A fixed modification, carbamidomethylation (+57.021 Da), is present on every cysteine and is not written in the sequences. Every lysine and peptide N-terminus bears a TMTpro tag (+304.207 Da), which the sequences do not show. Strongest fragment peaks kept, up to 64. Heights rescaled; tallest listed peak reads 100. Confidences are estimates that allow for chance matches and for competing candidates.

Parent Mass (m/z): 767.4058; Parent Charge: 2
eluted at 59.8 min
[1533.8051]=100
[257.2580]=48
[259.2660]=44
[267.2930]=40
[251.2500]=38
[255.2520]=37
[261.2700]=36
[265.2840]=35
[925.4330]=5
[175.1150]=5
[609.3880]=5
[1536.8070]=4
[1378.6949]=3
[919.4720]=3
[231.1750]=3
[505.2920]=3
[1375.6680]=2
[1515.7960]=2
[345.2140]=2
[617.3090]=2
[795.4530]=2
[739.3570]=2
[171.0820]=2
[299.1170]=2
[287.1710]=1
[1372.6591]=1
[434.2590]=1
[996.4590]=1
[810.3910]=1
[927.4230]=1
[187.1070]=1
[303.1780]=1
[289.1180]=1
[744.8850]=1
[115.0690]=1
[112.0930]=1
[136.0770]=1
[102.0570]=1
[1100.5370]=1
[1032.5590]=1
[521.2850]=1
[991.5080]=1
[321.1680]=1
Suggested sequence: ESSMADASK (prob. 0.90)
Chemical formula: C51[13C]14H110N12[15N]4O23S; Calculated monoisotopic mass: 1532.8002 Da; Error: -2.0 ppm; Explained intensity: 27%; Backbone bonds with an ion: 6 of 8; From protein: Paired amphipathic helix protein Sin3a (Sin3a, G3H0F0); Position in protein: 450-458; Order taken from the database: S3-M4, S8-K9
Annotated peaks: 609.39: y3, 795.45: y5, 1100.54: y8, 434.26: b1, 521.29: b2, 739.36: b4, 810.39: b5, 925.43: b6, 996.46: b7, 1533.81: parent

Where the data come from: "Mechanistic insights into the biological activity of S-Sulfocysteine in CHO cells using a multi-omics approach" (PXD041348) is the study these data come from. Organism(s): Cricetulus griseus. Experimental condition: run type: fraction series; strain: CHO-K1 GS; material: cells; extract: tryptic peptides, high pH reversed-phase fraction; fraction: fraction 1. Enzyme used for proteolysis: trypsin. Instrument: timsTOF Pro.